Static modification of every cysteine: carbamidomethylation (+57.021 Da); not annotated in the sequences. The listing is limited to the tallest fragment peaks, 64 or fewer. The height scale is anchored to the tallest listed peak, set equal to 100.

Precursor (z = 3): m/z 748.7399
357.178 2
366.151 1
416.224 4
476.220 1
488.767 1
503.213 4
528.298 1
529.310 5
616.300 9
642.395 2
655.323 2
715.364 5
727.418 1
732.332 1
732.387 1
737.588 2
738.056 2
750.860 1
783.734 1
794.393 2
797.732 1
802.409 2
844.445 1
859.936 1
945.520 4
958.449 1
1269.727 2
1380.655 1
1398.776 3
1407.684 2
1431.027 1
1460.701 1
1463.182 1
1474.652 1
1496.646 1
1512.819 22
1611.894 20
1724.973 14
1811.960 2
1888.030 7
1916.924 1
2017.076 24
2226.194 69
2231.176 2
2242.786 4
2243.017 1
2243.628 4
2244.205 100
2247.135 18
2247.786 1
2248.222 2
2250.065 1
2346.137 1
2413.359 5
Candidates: {"QVEYLVNEK(+86.04)HIYLLPSGR": 0.85, "other": 0.15}
Formula: C103H162N26O30
Precursor mass error: +1.3 ppm
Cleavages seen: 10 of 17
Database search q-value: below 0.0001
Taxon: Mus musculus
Measured neutral mass: 2243.198 Da
Order taken from the database: Q1-V2, K9-Y12, P15-R18
Marked peaks: 416.224 (y4), 529.310 (y5), 642.395 (y6), 1269.727 (y10), 1398.776 (y11), 1512.819 (y12), 1611.894 (y13), 1724.973 (y14), 1888.030 (y15), 2017.076 (y16), 357.178 (b3), 732.387 (b6), 503.213 (b4-NH3), 616.300 (b5-NH3), 715.364 (b6-NH3), 958.449 (b8-NH3), 655.323 (b10-NH3++), 1811.960 (b14-NH3), 2244.205 (precursor)

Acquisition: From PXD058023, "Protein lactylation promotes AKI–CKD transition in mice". The specimen is from Mus musculus. For digestion, trypsin was used. Mass spectrometer: timsTOF Pro. Fragments with a clear isotope pattern were recalculated as singly charged ions.